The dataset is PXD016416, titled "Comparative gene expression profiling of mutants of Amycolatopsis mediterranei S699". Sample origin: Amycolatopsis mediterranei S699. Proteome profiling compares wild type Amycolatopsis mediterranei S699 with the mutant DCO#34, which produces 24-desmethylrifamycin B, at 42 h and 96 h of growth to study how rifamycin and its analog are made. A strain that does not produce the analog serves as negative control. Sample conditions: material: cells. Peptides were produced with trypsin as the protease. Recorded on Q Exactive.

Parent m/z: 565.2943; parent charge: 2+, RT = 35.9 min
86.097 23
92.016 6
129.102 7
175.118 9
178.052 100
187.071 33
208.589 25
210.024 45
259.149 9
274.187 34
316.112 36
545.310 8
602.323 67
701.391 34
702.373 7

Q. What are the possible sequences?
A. ADELVGGVDVR 99%

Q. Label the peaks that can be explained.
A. 602.323 [y6], 316.112 [b3], 274.187 [y2], 701.391 [y7], 187.071 [b2], 86.097 [imm(L/I)], 175.118 [y1]

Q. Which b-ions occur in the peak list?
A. b2 and b3.

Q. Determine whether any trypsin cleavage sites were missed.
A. No site was missed.